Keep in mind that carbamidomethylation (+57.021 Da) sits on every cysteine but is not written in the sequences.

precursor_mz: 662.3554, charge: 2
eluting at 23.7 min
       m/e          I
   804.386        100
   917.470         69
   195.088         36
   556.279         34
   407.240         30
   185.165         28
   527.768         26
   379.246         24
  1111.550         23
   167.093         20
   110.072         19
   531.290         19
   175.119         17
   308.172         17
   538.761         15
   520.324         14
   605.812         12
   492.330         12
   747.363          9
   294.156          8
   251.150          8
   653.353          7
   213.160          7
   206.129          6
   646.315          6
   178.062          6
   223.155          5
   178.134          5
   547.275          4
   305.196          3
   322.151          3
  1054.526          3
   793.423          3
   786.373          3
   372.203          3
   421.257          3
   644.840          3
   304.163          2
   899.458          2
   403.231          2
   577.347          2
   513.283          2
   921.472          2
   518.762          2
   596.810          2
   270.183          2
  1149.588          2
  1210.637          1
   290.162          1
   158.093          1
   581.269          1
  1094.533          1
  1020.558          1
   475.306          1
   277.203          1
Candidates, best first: {"LVGHLGTDQVER": "99%"}
Modifications: none
Calculated monoisotopic mass: 1322.6943 Da
Precursor mass error: +1.5 ppm
Share of listed intensity explained: 92%
Cleavages seen: 11 of 11
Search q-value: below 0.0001
Protein: S-adenosylmethionine transferase (FRAAL0300, Q0RTX0)
Precursor neutral mass: 1322.696 Da
Order not shown by the fragments: none
Annotation: 110.072: immonium H, 158.093: y1-NH3, 167.093: GH-CO internal, 175.119: y1, 185.165: a2, 195.088: GH internal, 213.160: b2, 223.155: HL-CO internal, 251.150: HL internal, 270.183: b3, 294.156: VGH internal, 304.163: y2, 308.172: GHL internal, 379.246: a4, 403.231: y3, 407.240: b4, 492.330: a5, 513.283: y4-H2O, 518.762: y9-H2O^2, 520.324: b5, 527.768: y9^2, 531.290: y4, 547.275: y10-H2O^2, 556.279: y10^2, 577.347: b6, 596.810: y11-H2O^2, 605.812: y11^2, 646.315: y5, 653.353: precursor-H2O^2, 747.363: y6, 786.373: y7-H2O, 793.423: b8, 804.386: y7, 899.458: y8-H2O, 917.470: y8, 921.472: b9, 1020.558: b10, 1054.526: y9, 1094.533: y10-NH3, 1111.550: y10, 1149.588: b11

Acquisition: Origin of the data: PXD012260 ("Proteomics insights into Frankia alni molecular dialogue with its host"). organism=Frankia alni ACN14a. Conditions of this sample: strain: ACN14a. For digestion, trypsin was used. Data were collected on Q Exactive.